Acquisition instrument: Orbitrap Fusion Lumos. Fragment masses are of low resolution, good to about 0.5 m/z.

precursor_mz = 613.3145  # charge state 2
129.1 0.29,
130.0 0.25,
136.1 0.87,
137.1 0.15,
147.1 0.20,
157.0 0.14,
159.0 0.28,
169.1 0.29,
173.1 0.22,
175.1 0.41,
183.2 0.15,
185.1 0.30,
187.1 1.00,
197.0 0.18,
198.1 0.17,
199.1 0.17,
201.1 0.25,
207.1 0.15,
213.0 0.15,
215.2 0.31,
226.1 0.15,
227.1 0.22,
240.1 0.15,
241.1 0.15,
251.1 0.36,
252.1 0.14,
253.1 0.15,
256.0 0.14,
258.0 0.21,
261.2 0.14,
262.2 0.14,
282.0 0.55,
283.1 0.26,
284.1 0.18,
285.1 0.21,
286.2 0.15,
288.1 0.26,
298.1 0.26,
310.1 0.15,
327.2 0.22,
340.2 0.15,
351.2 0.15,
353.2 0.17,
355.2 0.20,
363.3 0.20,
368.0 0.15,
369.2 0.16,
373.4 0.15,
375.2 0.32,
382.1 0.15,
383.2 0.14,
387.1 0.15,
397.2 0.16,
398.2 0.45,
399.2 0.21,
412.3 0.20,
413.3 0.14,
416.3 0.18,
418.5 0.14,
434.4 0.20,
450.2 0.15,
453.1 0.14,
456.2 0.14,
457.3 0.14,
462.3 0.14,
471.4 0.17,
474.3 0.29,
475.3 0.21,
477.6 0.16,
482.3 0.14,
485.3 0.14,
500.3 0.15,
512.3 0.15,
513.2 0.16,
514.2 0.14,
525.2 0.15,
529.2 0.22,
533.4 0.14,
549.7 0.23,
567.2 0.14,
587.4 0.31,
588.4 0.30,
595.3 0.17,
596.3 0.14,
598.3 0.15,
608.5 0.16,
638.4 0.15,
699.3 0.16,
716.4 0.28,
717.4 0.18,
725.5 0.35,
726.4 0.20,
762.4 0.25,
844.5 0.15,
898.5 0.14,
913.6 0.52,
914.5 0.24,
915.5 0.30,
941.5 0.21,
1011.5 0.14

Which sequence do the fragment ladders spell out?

Given a precursor m/z of 613.3145 and a charge of 2+, the neutral mass equals 1224.614 Da.

Take water plus a proton (19.018) as the start and read the y series from the C-terminus:
y1 175.1: +156.1 = R
y2 288.1: +113.0 = L/I
y3 375.2: +87.1 = S
y4 474.3: +99.1 = V
y5 587.4: +113.1 = L/I
y6 716.4: +129.0 = E
y7 844.5: +128.1 = K/Q
y(n) 1011.5: +167.0 = a gap, not read here
How far from the last y ion to MH+? 214.1 = a gap that may be D + V, or L/I + T (this step gives no order)

b series, reading in from the N-terminus, initial value a proton (1.007):
b2 215.2: +214.2 = a gap that may be D + V, or L/I + T (this step gives no order)
b(n) 382.1: +166.9 = a gap, not read here

Together the steps give <gap 214.2><gap 166.9>(K/Q)ELVSLR, with each open stretch written as its mass. Leu and Ile weigh the same, so both are written L.

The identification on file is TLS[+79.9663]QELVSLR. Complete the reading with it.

214.2: TL, 214.132 by calculation
166.9: S[+79.9663], 166.998 by calculation
Calculated mass 1224.612 Da; observed 1224.614 Da.

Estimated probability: 98%
Fragment annotation: y1 at 175.1, a2 at 187.1, b2 at 215.2, y2 at 288.1, y3 at 375.2, b3 at 382.1, b4-H3PO4 at 412.3, y4-NH3 or y8-H3PO4++ at 457.3, y4 at 474.3, y5 at 587.4, y6 at 716.4, y7 at 844.5, y8-H3PO4 at 913.6, y8-H3PO4 iso1 at 914.5, y8 at 1011.5